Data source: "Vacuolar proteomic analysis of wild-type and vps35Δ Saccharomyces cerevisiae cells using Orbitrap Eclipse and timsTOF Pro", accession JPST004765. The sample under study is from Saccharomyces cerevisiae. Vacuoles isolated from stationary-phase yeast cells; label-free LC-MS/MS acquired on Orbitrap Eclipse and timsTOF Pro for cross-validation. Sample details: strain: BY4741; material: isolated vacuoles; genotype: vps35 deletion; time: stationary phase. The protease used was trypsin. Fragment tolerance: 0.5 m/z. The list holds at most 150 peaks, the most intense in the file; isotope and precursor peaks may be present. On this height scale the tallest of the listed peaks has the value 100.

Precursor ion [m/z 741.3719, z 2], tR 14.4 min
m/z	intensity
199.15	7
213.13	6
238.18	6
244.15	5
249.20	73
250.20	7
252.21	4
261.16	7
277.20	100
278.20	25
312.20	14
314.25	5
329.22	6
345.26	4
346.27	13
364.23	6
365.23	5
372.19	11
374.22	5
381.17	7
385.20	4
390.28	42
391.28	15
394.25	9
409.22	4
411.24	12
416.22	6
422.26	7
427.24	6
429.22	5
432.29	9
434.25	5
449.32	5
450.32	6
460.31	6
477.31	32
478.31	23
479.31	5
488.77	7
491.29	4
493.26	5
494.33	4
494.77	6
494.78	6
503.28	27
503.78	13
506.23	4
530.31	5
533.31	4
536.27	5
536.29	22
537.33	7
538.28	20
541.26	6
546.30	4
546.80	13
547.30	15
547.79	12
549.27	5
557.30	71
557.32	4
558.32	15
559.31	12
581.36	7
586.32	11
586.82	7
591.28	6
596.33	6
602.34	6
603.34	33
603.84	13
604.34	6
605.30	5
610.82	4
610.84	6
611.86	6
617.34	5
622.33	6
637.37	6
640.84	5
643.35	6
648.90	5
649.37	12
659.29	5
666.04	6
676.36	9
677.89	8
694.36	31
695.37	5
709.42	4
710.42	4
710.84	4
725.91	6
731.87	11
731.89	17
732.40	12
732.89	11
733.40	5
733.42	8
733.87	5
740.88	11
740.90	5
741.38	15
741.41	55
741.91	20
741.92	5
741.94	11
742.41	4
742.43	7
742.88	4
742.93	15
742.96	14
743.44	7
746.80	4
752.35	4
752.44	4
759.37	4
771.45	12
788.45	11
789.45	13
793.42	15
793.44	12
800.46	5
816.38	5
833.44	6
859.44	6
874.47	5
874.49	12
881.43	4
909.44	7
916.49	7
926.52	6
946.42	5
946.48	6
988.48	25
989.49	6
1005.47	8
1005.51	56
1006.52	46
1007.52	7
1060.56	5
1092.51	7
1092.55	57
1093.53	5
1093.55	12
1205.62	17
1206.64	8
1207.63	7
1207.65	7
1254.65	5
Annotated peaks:
ion	m/z
y2-NH3	244.15
a2	249.20
y2	261.16
b2	277.20
y3-NH3 or b3-H2O	372.19
b3	390.28
b3 isotope	391.28
a4	449.32
b4	477.31
y9++	503.28
y10++	546.80
y5	557.30
y11++	603.34
y6-H2O	676.36
y6	694.36
y6 isotope	695.37
parent-H2O++	732.40
b7	788.45
y7	793.42
y9-NH3	988.48
y9-NH3 isotope	989.49
y9	1005.51
y9 isotope	1006.52
y10	1092.55
y11	1205.62
y11 isotope	1206.64
Plausible peptides: {"YLISPDVHPAQNQ": 0.99}
Chemical formula: C66H100N18O21
Precursor mass error: -1.2 ppm
Share of listed intensity explained: 42%
Bond coverage: 7 of 12
Source protein: Vesicle-associated membrane protein-associated protein SCS2 (SCS2, P40075)
Protein positions: 125-137
Taxon: Saccharomyces cerevisiae
Precursor neutral mass: 1480.729 Da
Specificity: one end was not made by the enzyme